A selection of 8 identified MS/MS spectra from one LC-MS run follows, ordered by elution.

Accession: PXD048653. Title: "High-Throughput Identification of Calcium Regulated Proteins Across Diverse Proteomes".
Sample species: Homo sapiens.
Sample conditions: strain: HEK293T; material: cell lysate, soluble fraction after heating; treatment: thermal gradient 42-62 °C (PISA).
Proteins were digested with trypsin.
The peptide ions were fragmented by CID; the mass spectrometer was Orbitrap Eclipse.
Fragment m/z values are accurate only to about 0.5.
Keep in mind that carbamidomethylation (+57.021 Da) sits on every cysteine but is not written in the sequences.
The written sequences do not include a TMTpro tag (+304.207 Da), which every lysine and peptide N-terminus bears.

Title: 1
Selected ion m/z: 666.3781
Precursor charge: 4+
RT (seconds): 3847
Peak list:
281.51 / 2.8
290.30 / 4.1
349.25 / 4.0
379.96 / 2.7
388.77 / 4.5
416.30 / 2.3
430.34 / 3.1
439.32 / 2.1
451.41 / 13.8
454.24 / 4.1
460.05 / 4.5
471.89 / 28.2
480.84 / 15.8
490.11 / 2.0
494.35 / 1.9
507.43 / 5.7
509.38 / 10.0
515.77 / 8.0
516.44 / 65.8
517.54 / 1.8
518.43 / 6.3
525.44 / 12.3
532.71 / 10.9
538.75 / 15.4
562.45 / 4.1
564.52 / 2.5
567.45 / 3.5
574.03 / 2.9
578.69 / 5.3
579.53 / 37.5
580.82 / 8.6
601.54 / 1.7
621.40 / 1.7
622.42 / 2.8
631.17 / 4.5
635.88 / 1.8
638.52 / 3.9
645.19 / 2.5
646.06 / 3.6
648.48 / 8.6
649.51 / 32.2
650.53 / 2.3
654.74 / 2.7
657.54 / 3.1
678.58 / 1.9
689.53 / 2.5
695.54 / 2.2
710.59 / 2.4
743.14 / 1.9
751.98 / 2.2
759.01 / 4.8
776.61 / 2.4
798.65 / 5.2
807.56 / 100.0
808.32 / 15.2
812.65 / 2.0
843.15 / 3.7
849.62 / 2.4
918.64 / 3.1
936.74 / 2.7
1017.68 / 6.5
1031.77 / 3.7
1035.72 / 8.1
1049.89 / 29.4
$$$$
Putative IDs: {"LVSTATTAPPSTAPSGPGSVQK": "confident"}
Calculated monoisotopic mass: 2661.4834 Da
Identified fragments:
mz,ion
451.41,y1
525.44,b8++
532.71,y8++
579.53,y2
580.82,y9++
678.58,y3
710.59,y12++
759.01,y13++
776.61,b5
807.56,y14++
843.15,y15++
1031.77,b8-H2O
1049.89,b8

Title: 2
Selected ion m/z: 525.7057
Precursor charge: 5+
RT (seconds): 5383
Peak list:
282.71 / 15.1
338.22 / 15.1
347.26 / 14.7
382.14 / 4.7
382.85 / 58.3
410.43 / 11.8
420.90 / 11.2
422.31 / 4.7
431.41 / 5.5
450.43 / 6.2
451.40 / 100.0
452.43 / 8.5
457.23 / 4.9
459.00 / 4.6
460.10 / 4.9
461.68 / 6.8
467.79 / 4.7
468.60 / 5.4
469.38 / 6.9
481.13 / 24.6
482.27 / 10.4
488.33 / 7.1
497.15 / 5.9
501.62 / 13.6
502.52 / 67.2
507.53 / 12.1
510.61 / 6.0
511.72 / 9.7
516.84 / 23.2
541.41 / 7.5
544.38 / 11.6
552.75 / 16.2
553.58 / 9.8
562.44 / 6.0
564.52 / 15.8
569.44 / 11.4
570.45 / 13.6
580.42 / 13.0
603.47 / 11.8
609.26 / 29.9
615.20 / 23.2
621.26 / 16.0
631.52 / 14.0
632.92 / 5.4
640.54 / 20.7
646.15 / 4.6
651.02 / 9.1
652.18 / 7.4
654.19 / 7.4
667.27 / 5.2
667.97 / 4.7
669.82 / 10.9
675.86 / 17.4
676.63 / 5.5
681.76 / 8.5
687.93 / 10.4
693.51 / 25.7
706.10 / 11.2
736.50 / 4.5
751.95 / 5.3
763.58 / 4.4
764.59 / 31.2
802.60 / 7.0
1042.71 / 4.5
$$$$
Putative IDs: {"TSSLAPVVGTTTTTPSPSAIK": "confident"}
Calculated monoisotopic mass: 2623.4929 Da
Identified fragments:
mz,ion
382.85,b5++
410.43,y5++
451.40,y1
452.43,y1 13C
502.52,y7++
562.44,b3-H2O
564.52,y2
580.42,b3
603.47,y9++
651.02,b11-H2O++
654.19,y10++
693.51,b4
736.50,a5
764.59,b5

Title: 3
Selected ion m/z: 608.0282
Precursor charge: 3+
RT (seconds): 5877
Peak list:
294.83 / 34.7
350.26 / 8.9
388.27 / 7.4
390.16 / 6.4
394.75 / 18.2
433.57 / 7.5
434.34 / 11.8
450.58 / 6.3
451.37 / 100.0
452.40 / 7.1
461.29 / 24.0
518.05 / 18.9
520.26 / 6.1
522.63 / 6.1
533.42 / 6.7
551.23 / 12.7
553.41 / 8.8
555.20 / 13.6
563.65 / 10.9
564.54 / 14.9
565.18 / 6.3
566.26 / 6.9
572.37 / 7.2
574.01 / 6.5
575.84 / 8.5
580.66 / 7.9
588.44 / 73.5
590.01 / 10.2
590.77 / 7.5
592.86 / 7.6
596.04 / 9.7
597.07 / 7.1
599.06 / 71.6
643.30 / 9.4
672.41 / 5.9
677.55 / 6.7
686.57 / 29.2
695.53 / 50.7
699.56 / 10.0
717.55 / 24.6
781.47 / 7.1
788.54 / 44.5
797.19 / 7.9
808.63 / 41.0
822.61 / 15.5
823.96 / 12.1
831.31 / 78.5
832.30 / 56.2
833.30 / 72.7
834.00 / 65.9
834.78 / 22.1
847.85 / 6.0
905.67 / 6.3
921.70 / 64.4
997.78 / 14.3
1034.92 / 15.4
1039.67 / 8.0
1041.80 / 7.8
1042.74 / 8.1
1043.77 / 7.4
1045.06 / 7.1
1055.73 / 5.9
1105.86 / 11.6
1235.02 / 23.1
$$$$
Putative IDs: {"QFDLLLAEHK": "confident"}
Calculated monoisotopic mass: 1821.0646 Da
Identified fragments:
mz,ion
294.83,y2++
434.34,y1-NH3
451.37,y1 or y5++
461.29,b5++
518.05,b6++
553.41,b7++
564.54,y7++
580.66,b2
588.44,y2
686.57,b9++ or y9-H2O++
695.53,b3 or y9++
699.56,y3-H2O
717.55,y3
788.54,y4
808.63,b4
921.70,b5
997.78,y6-NH3
1034.92,b6
1105.86,b7
1235.02,b8

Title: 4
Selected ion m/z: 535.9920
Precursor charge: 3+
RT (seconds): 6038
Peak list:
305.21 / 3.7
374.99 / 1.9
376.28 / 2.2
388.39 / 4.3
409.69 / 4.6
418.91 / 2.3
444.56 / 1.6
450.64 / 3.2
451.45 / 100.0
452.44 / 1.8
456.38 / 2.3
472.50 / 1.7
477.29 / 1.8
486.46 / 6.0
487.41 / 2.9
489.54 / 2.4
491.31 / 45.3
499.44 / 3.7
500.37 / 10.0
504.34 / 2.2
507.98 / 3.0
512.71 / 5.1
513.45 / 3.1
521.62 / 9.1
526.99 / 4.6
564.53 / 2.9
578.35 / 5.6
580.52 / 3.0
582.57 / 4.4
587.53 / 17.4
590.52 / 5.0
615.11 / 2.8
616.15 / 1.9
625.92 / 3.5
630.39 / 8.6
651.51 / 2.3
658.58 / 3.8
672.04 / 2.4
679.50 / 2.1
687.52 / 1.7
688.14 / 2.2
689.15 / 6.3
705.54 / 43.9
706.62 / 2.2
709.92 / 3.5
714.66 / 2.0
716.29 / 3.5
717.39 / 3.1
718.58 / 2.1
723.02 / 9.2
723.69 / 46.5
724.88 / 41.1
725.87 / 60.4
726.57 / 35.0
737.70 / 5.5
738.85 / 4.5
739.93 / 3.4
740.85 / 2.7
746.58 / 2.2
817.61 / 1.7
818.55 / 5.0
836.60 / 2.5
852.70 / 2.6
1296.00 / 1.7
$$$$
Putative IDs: {"ALTDFFRK": "fairly confident"}
Calculated monoisotopic mass: 1604.9536 Da
Identified fragments:
mz,ion
376.28,b1
451.45,y1
452.44,y1 13C
489.54,b2
491.31,b6-H2O++
578.35,b7++
705.54,b4
706.62,b4 13C
852.70,b5

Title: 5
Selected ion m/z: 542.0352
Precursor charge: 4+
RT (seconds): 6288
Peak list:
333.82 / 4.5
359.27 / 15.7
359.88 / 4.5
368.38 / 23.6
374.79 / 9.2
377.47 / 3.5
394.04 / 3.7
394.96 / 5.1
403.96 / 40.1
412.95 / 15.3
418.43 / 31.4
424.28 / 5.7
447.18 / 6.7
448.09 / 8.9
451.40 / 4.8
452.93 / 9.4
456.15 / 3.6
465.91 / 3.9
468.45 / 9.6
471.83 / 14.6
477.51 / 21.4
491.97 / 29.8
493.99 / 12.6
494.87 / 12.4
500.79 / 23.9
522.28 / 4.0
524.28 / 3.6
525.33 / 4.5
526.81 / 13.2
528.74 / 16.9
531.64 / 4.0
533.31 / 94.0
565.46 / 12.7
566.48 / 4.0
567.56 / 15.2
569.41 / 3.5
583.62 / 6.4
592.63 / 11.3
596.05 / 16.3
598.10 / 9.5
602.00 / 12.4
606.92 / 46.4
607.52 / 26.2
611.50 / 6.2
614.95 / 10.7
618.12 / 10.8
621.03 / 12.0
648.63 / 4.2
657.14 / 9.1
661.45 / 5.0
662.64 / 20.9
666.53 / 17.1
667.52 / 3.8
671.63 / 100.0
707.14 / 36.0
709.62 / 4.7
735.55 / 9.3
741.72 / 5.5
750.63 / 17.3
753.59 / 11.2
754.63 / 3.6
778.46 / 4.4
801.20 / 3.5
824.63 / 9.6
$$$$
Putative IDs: {"LFTSAEETFSHCK": "confident"}
Calculated monoisotopic mass: 2164.1120 Da
Identified fragments:
mz,ion
418.43,b1
451.40,y1
477.51,b6++
491.97,y5++
565.46,b2
566.48,b2 13C
592.63,b8++
606.92,y7++
611.50,y2
666.53,b3
667.52,b3 13C
671.63,y8++
707.14,y9++
709.62,b10++
735.55,b4-H2O
750.63,y10++
753.59,b4
754.63,b4 13C
801.20,y11++
824.63,b5

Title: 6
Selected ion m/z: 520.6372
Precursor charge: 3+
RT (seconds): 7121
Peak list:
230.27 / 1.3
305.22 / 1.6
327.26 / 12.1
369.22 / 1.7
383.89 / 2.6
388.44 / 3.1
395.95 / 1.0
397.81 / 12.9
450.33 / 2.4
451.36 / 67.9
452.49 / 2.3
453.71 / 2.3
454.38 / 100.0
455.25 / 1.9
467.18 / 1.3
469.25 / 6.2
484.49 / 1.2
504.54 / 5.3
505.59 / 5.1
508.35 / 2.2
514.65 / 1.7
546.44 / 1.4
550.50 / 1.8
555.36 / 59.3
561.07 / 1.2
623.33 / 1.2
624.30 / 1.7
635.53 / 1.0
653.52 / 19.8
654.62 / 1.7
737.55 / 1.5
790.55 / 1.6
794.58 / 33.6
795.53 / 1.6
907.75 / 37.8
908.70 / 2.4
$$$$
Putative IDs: {"MMGLGLMAK": "confident"}
Calculated monoisotopic mass: 1558.8894 Da
Identified fragments:
mz,ion
327.26,y3++
383.89,y4++
397.81,b5++
451.36,y1
452.49,y1 13C
454.38,b6++
469.25,y6++
504.54,y2-H2O
555.36,b8++
653.52,y3
654.62,y3 13C
794.58,b5
795.53,b5 13C
907.75,b6
908.70,b6 13C

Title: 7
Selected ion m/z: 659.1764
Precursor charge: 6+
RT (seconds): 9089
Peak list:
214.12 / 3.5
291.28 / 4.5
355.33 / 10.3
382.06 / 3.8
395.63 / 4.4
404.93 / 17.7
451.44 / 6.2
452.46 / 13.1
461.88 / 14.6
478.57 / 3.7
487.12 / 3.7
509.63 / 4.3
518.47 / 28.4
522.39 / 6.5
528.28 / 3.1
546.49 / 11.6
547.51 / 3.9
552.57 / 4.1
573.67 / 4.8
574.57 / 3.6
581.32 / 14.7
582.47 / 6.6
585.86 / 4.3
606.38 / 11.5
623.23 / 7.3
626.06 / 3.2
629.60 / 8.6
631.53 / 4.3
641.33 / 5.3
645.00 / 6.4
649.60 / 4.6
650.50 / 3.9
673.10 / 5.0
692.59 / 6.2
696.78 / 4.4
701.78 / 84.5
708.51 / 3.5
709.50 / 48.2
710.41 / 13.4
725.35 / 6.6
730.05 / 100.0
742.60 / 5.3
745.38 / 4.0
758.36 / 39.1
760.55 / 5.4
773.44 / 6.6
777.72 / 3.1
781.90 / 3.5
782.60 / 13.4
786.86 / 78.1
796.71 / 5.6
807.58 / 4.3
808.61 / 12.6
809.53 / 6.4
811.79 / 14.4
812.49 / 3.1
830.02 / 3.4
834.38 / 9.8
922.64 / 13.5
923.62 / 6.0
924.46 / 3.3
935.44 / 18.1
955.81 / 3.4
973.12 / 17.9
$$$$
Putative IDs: {"FEQVNLLDSNAVHHIIHDFQPHVIVHCAAER": "fairly confident"}
Calculated monoisotopic mass: 3949.0130 Da
Identified fragments:
mz,ion
355.33,b3++
404.93,b4++
452.46,b1
461.88,b5++
518.47,b6++
581.32,b2
582.47,b2 13C
606.38,y5
709.50,b3
710.41,b3 13C
758.36,b17+++
782.60,y13++
808.61,b4
809.53,b4 13C
922.64,b5
923.62,b5 13C

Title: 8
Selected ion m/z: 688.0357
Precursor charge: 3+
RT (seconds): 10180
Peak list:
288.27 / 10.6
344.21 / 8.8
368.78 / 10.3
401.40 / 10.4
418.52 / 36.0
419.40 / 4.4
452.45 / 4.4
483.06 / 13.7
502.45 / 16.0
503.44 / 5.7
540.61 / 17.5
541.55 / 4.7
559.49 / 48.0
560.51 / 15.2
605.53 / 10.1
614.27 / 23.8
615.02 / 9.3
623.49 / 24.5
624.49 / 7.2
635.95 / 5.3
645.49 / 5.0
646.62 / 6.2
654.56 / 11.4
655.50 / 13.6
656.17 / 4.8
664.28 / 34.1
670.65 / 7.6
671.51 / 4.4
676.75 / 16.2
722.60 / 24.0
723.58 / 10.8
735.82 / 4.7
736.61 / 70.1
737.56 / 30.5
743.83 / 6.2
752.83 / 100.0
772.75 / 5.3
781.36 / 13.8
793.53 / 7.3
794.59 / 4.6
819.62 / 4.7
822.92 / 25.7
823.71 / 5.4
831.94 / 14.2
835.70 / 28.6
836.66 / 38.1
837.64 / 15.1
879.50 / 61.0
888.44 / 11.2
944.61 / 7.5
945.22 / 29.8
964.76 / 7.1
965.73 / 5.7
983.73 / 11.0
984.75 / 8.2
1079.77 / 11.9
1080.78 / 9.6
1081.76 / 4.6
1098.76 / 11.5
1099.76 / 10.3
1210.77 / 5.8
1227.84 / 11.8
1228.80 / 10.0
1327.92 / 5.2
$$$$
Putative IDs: {"FNGIVEDFNYGTLLR": "confident"}
Calculated monoisotopic mass: 2061.0856 Da
Identified fragments:
mz,ion
288.27,y2
401.40,y3
418.52,b5++ or y7++
452.45,b1
483.06,b6++
502.45,y4
503.44,y4 13C
540.61,b7++
559.49,y5
560.51,y5 13C
605.53,b3-H2O or y10-H2O++
614.27,b8++ or y10++
623.49,b3
624.49,b3 13C
664.28,y11++
722.60,y6
723.58,y6 13C
736.61,b4
737.56,b4 13C
752.83,b10++
781.36,b11++
819.62,y7-NH3
835.70,b5
836.66,y7
837.64,y7 13C
888.44,b13++
944.61,b14++
964.76,b6
983.73,y8
984.75,y8 13C
1079.77,b7
1080.78,b7 13C
1098.76,y9
1210.77,y10-NH3
1227.84,y10
1228.80,y10 13C